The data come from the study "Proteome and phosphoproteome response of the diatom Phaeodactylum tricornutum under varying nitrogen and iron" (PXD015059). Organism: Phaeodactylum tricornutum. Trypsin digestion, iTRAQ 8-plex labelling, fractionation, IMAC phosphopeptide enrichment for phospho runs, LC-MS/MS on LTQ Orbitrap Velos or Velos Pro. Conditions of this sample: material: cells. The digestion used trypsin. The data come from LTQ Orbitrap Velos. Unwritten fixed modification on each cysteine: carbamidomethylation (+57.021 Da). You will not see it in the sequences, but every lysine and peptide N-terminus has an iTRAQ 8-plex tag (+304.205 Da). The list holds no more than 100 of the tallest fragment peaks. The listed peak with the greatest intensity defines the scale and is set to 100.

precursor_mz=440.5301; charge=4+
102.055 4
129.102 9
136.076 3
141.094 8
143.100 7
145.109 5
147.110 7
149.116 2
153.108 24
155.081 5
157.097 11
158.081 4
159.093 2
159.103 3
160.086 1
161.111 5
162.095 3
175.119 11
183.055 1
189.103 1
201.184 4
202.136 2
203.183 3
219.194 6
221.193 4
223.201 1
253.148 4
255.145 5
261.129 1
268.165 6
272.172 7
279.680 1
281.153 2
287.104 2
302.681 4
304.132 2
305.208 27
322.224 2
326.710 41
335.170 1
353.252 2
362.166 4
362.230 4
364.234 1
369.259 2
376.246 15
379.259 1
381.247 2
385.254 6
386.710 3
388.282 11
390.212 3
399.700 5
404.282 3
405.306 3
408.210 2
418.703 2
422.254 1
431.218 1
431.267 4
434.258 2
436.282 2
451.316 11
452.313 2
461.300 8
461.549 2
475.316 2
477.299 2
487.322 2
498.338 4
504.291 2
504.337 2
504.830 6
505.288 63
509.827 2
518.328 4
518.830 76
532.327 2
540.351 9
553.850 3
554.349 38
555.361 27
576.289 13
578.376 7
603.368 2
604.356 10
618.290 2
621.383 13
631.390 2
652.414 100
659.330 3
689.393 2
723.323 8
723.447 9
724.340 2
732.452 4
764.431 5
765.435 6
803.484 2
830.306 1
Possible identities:
* AEVKAPGIIPR, probability 0.99
Elemental formula: C66[13C]14H139N21[15N]2O20
Theoretical neutral mass: 1758.0977 Da
Mass error: -3.6 ppm
Explained intensity: 58%
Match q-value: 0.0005
Stretches of unproven order: none
Peak assignments: 102.055 = Imm-E; 155.081 = internal PG; 175.119 = y(1); 255.145 = y(2)-NH3; 268.165 = internal PGI; 272.172 = y(2); 326.710 = y(6)^2+; 362.230 = y(7)^2+; 376.246 = b(1); 381.247 = internal PGII; 385.254 = y(3); 436.282 = parent-NH3^4+; 477.299 = a(2); 498.338 = y(4); 505.288 = b(2); 509.827 = b(4)-H2O^2+; 518.830 = b(4)^2+; 554.349 = b(5)^2+; 555.361 = y(5); 578.376 = y(8)^2+; 604.356 = b(3); 631.390 = b(7)^2+; 652.414 = y(6); 723.447 = y(7); 732.452 = internal EVKA